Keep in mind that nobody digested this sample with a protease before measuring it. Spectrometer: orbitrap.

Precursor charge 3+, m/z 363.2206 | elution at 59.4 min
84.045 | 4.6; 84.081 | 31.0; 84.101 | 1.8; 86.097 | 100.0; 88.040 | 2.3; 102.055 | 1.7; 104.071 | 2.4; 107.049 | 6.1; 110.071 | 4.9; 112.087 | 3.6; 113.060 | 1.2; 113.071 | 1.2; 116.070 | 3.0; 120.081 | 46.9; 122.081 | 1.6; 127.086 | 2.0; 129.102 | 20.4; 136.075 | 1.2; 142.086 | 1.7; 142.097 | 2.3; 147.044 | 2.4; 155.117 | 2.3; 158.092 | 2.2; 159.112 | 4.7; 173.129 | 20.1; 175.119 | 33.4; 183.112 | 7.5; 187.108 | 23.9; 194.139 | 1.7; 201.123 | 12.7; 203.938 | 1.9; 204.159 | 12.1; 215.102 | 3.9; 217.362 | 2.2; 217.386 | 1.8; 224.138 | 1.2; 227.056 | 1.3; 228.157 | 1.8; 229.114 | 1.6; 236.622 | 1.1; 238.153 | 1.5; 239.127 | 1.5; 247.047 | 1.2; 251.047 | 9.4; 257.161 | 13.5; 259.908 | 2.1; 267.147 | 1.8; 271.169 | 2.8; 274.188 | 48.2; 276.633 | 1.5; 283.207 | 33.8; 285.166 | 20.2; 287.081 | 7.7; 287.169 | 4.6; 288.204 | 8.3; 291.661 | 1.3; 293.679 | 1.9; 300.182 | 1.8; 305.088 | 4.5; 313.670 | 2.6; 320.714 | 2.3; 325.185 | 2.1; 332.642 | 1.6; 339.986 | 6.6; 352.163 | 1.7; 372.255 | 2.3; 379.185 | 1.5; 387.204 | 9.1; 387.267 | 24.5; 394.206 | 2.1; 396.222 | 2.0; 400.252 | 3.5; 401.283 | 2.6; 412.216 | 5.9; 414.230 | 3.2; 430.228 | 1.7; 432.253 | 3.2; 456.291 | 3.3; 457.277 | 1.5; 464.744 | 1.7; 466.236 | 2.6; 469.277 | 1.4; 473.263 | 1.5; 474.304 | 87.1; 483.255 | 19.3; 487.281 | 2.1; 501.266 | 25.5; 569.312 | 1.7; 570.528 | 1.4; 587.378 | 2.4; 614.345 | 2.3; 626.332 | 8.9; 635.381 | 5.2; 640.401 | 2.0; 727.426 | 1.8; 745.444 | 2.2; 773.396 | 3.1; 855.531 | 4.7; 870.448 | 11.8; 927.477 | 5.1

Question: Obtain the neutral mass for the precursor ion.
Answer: Applying (m/z − 1.00728) × 3 yields 1086.640 Da.

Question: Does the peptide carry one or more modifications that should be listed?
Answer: No, there is none to report.

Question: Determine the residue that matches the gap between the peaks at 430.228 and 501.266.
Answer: A residue mass of 71.037, that of alanine (A), matches the observed gap of 71.038.

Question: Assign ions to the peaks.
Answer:
175.119,y1
274.188,y2
387.267,y3
194.139,y3^2+
474.304,y4
587.378,y5
745.444,y7
215.102,b2
430.228,b4
501.266,b5
614.345,b6
457.277,b9^2+
158.092,y1-NH3
257.161,y2-NH3
456.291,y4-H2O
640.401,y6-H2O
320.714,y6-H2O^2+
855.531,y8-H2O
325.185,b3-H2O
412.216,b4-H2O
483.255,b5-H2O
88.040,a1
187.108,a2
173.129,int LS-CO
183.112,int LS-H2O
201.123,int LS
287.169,int KSA
400.252,int KSAL
84.081,immonium K-NH3
86.097,immonium L/I
112.087,immonium R-NH3

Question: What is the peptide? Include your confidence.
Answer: DVKSALSIVR
Probability correct: 0.99
Next best: none found
Further peaks fit a co-eluting peptide: EVFFGPFGHKER/4 at m/z 363.19, with y3 432.253, y4 569.312, y5 626.332, y8 927.477